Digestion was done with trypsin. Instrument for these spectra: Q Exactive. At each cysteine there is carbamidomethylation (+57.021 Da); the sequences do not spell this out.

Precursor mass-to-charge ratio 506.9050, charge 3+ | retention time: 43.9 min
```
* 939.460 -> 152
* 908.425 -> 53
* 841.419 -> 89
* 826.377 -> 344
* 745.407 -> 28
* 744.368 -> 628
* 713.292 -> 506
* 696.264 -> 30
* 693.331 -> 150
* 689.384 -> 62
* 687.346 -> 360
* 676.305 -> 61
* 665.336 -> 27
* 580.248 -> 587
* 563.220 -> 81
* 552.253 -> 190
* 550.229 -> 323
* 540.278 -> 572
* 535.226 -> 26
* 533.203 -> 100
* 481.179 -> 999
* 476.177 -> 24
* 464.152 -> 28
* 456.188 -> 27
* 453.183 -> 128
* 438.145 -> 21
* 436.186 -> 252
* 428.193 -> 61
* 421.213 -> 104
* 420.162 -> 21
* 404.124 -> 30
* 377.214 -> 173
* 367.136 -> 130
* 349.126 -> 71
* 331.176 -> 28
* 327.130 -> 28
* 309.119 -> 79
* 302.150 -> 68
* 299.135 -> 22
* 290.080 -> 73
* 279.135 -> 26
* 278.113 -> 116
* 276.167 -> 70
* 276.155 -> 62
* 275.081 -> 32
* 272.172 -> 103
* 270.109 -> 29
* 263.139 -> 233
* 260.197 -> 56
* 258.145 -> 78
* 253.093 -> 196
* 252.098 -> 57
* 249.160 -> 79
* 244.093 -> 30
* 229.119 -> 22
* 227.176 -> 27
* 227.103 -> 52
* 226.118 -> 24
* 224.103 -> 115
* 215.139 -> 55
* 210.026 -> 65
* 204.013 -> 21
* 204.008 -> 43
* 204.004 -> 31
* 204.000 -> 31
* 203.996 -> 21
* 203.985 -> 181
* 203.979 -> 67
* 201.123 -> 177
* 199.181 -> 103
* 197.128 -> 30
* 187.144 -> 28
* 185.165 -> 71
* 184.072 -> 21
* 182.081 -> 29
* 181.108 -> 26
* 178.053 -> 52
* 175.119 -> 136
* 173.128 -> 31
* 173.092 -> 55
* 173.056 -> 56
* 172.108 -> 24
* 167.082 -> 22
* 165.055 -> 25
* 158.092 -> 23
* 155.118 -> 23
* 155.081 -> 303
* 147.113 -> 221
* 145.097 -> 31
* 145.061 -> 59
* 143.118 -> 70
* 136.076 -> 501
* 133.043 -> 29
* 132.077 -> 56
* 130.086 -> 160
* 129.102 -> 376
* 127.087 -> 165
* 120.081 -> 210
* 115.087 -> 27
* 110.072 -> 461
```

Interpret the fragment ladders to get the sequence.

Given a precursor m/z of 506.9050 and a charge of 3+, the neutral mass equals 1517.693 Da.

y series, reading in from the C-terminus, initial value water plus a proton (19.018):
y1 147.113: +128.095 = K
y2 276.155: +129.042 = E
y3 436.186: +160.031 = C(+57.02)
y4 550.229: +114.043 = N
y5 713.292: +163.063 = Y
y6 826.377: +113.085 = L/I
y7 939.460: +113.083 = L/I
Whole peptide (MH+) minus the last y ion: 579.24 = a gap (residues unknown)

Here is the b series, read from the N-terminus and starting from a proton (1.007):
b2 253.093: +252.086 = a gap that may be D + H (this step gives no order)
b3 367.136: +114.043 = N
b4 481.179: +114.043 = N
b5 580.248: +99.069 = V
b6 693.331: +113.083 = L/I

Result: <252.086>NNVLLYNCEK, incomplete where a mass is shown. L is written for L/I.

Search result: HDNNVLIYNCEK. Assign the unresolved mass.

HD accounts for the 252.086 gap (calc. 252.086).
The peptide's calculated mass is 1517.693 Da.

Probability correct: 0.99
Labelled peaks: 481.179 [b4], 580.248 [b5], 713.292 [y5], 136.076 [imm Y], 110.072 [imm H], 129.102 [y1-H2O], 826.377 [y6], 550.229 [y4], 436.186 [y3], 147.113 [y1], 253.093 [b2], 552.253 [a5], 130.086 [y1-NH3], 939.460 [y7], 693.331 [b6], 367.136 [b3], 453.183 [a4], 278.113 [internal YN], 199.181 [internal LI-CO], 533.203 [y4-NH3], 563.220 [b5-NH3], 258.145 [y2-H2O], 290.080 [internal CE], 349.126 [b3-H2O], 276.155 [y2], 676.305 [b6-NH3], 275.081 [internal NC], 696.264 [y5-NH3], 404.124 [internal NCE], 133.043 [imm C(cam)], 464.152 [b4-NH3], 665.336 [a6], 227.176 [internal LI], 438.145 [internal YNC], 184.072 [b3++]